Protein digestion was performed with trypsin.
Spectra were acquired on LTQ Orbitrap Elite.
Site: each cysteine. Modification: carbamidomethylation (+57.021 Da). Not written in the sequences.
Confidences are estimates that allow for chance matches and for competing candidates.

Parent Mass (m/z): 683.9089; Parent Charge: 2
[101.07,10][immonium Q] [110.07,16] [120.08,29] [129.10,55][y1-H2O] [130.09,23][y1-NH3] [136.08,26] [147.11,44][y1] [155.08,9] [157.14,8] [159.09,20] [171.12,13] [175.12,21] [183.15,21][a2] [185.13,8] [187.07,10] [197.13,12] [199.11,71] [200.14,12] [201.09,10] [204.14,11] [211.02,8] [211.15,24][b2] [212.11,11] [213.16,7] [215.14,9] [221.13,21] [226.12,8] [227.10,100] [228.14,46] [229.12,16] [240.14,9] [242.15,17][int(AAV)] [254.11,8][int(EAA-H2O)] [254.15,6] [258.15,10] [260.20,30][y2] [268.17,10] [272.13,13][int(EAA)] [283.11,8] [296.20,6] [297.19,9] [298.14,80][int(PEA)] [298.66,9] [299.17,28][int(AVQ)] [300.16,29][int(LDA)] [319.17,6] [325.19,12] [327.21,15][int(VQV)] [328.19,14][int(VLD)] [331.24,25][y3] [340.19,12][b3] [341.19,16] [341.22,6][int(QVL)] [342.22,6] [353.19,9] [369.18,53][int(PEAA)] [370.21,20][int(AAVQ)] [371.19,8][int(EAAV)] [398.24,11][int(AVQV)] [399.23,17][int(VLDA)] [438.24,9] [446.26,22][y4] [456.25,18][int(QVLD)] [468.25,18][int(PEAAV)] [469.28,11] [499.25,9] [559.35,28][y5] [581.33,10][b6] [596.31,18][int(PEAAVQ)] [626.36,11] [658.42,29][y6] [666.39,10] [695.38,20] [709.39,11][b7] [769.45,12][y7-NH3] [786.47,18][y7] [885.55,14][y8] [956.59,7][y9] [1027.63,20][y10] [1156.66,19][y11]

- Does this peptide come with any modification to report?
  No reportable modification.

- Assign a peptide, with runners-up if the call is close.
  IPEAAVQVLDAIK 0.99

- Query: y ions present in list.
  y1, y2, y3, y4, y5, y6, y7, y8, y9, y10 and y11.